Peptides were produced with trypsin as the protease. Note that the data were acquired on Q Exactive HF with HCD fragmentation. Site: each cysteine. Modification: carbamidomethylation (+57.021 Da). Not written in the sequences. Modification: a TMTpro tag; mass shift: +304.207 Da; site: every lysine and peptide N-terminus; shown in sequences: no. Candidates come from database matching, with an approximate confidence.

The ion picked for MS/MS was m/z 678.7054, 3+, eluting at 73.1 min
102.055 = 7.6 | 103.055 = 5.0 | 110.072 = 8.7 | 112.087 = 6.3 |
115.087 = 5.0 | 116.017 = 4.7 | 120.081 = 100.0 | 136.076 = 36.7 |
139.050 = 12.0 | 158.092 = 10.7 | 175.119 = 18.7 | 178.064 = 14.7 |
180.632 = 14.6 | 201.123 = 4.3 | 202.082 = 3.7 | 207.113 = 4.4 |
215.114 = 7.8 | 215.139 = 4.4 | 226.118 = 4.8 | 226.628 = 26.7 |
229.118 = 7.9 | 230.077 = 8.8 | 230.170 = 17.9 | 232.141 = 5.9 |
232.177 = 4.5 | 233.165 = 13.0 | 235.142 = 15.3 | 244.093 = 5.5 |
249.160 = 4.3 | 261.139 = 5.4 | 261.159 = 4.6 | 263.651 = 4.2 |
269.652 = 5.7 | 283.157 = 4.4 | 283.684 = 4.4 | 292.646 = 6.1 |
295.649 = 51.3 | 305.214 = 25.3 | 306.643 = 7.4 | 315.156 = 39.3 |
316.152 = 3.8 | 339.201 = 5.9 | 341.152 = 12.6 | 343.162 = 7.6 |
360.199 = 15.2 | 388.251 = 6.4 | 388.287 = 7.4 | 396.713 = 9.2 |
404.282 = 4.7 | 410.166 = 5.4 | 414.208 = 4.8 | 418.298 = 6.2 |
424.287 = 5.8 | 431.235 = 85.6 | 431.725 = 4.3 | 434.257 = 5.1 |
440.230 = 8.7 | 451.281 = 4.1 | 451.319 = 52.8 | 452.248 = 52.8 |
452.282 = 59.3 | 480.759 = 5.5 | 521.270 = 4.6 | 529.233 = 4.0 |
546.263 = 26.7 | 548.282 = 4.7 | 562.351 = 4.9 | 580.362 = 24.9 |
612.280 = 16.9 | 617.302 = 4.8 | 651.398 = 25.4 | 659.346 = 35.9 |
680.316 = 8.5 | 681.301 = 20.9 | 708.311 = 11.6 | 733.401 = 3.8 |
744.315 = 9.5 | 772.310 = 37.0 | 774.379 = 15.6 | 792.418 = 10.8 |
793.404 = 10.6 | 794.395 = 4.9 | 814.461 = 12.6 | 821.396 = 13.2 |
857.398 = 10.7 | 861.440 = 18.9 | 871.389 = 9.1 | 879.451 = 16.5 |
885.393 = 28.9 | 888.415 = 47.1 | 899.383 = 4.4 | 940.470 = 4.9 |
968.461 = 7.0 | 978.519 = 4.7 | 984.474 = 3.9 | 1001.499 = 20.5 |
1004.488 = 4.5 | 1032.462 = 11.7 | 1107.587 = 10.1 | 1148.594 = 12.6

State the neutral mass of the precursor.
It is 2033.094 Da, since (m/z − 1.00728) × 3 gives that value.

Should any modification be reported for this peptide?
None to report.

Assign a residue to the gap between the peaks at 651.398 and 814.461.
The spacing comes out at 163.063. That corresponds to tyrosine (Y), residue mass 163.063.

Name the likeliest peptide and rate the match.
FPQDSVELYAEK - near certain

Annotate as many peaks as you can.
102.055 is imm(E) | 120.081 is imm(F) | 136.076 is imm(Y) | 305.214 is intact tag | 316.152 is int(SVE) | 424.287 is a1 | 451.319 is y1 | 452.282 is b1 | 562.351 is y2-18 | 580.362 is y2 | 651.398 is y3 | 792.418 is b4 | 814.461 is y4 | 861.440 is b5-18 | 879.451 is b5 | 978.519 is b6
Likely also present: M[+15.9949]CCLFINDLDAGAGR (3+, m/z 678.32): 175.119 is y1 | 232.141 is y2 | 360.199 is y4 | 431.235 is y5 | 546.263 is y6 | 612.280 is b2 | 659.346 is y7 | 772.310 is b3 | 885.393 is b4 | 888.415 is y9 | 1001.499 is y10 | 1032.462 is b5